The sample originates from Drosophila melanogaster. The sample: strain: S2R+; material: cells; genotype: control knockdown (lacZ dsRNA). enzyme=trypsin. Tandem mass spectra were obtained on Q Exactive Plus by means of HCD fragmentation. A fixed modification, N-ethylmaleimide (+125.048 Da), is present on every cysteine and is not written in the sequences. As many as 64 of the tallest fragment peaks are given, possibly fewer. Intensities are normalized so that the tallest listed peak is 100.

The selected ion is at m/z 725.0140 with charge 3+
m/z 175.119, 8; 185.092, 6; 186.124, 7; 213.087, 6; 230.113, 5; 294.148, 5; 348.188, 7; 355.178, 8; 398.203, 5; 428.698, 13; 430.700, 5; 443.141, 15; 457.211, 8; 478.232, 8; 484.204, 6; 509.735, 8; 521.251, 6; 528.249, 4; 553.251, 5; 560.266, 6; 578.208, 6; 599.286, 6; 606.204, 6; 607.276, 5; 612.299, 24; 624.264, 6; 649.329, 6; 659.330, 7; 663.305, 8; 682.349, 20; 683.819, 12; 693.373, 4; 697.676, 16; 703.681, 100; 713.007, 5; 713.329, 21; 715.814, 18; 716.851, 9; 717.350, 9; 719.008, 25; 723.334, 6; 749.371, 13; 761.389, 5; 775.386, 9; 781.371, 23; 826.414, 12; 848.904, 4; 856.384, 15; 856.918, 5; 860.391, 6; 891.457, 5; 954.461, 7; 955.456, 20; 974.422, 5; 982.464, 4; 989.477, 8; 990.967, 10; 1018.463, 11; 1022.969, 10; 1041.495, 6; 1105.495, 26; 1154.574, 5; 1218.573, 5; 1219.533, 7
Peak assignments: y4+ 348.188, y6+ 624.264, y7+ 723.334, y8+ 860.391, y8++ 430.700, y10+ 1018.463, y10++ 509.735, y11+ 1105.495, y11++ 553.251, y12+ 1218.573, y13++ 659.330, y15++ 781.371, y19+++ 663.305, y20++ 1022.969, b2+ 186.124, b4+ 398.203, b6+ 612.299, b7++ 355.178, b8+ 856.384, b8++ 428.698, b9+ 955.456, b9++ 478.232, b15++ 775.386, b16++ 848.904, y5-H2O++ 230.113, y6-CH4SO+ 560.266, y10-CH4SO+ 954.461, y11-CH4SO+ 1041.495, y11-CH4SO++ 521.251, y12-CH4SO+ 1154.574, y15-CH4SO++ 749.371, y20-CH4SO++ 990.967, b9-CH4SO+ 891.457, b14-H2O++ 716.851, prec-CH4SO+++ 703.681, prec-H2O+++ 719.008, internal PD-CO 185.092, internal PD 213.087, b14-H2O++ isotope 717.350
Putative peptide: KGPDVDPM[Oxidation]VLSGTHVM[Oxidation]EGSGK (high)
Modified residues: oxidation on M8 and oxidation on M16; Calculated monoisotopic mass: 2172.0191 Da; Precursor mass error: +0.5 ppm; Cleavages seen: 14 of 20; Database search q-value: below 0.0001; Observed mass: 2172.020 Da
Likely interfering peptide: QTDDYINAAYM[Oxidation]K, charge 2, m/z 724.82; its peaks: y2+ 294.148, y3+ 457.211, y4+ 528.249, y5+ 599.286, y6+ 713.329, y7+ 826.414, y8+ 989.477, y10+ 1219.533